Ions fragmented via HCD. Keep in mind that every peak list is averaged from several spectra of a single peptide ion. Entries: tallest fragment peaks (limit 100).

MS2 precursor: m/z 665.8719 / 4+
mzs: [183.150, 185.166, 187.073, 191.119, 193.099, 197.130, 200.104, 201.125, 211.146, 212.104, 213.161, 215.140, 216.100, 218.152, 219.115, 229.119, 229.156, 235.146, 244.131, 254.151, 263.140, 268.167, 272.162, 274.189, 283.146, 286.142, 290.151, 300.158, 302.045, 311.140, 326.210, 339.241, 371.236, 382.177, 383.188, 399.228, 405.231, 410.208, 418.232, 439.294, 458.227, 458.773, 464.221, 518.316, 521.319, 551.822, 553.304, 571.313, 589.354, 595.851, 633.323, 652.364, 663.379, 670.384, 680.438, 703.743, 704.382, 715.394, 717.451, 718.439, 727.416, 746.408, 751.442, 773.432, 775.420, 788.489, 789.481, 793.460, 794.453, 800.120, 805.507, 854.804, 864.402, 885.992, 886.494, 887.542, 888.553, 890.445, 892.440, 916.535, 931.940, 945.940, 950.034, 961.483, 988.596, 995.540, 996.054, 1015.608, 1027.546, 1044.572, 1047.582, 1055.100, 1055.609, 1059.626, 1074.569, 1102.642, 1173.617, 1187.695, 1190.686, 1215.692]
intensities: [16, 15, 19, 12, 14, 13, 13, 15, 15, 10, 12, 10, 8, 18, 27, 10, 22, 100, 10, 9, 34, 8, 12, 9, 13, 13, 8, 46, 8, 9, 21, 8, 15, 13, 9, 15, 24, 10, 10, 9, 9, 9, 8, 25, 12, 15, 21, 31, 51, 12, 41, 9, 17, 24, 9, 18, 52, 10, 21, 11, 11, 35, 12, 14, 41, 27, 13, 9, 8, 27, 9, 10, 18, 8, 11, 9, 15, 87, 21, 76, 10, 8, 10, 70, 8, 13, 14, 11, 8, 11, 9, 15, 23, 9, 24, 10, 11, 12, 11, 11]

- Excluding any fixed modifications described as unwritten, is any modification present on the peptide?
  None to report.

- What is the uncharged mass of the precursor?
  2659.458 Da, obtained as 4 × (m/z − 1.00728).

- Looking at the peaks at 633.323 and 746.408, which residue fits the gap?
  That is a gap of 113.085, so it matches leucine or isoleucine (L/I) (residue mass 113.084).

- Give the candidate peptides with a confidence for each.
  1) VYFAAPLKDILKQEQGLLSQAEAK, probability 0.99

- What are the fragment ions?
  y2 218.152, y4 418.232, y6 633.323, y7 746.408, y9 916.535, y10 1044.572, y11 1173.617, y13^2+ 715.394, y16^2+ 885.992, y17^2+ 950.034, y19^2+ 1055.100, y19^3+ 703.743, y20^3+ 727.416, y22^3+ 800.120, b2 263.140, b3 410.208, y2-NH3 201.125, y10-NH3 1027.546, y22-H2O^2+ 1190.686, a2 235.146, internal FAA 290.151, internal PLK 339.241, internal GLLS 371.236, internal YFA 382.177, internal PLKDIL 680.438, y16^2+ isotope 886.494, y19^2+ isotope 1055.609

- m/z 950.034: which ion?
  m/z 950.034 corresponds to y17^2+, i.e. the last 17 residues (KDILKQEQGLLSQAEAK), charge 2+.

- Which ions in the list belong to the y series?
  y2, y4, y6, y7, y9, y10, y11, y13, y16, y17, y19, y20 and y22.

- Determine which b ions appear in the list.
  b2 and b3.